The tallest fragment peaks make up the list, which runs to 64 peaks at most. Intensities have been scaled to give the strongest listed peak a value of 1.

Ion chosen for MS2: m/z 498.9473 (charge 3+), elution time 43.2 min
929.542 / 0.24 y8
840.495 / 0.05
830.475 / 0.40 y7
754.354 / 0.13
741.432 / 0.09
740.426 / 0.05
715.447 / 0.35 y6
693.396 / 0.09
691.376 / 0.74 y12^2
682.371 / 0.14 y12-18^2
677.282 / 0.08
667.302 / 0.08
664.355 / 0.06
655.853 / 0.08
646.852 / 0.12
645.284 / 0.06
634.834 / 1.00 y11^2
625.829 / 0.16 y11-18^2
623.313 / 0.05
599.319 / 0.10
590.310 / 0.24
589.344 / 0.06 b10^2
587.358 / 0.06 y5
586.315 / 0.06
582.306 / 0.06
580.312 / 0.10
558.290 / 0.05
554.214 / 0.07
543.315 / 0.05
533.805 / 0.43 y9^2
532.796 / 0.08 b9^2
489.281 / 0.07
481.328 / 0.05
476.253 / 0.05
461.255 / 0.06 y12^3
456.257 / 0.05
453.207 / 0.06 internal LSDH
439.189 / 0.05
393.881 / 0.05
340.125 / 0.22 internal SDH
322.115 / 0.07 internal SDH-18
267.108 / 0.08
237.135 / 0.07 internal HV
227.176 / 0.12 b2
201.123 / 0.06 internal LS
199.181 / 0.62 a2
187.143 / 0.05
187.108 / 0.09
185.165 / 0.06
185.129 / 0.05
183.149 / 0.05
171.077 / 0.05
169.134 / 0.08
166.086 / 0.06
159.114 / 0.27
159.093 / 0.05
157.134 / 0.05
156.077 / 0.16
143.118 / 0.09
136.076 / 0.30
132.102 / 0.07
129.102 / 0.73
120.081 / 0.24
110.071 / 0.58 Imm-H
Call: LLSDHVDKRILDA
Match probability: 95%
Mods: none
Theoretical neutral mass: 1493.8202 Da
Explained intensity: 55%
Backbone bonds with an ion: 9 of 12
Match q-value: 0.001
Stretches of unproven order: S3-D4, L11-A13

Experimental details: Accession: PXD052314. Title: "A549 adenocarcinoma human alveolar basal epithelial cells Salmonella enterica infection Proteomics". Species listed for the study: Escherichia coli and Homo sapiens. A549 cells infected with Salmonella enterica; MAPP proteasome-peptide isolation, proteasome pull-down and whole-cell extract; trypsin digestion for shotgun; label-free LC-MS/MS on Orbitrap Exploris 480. Sample details: strain: A549; material: cells. Enzyme field: none; sample not digested. Fragmentation by HCD; spectra measured on Orbitrap Exploris 480.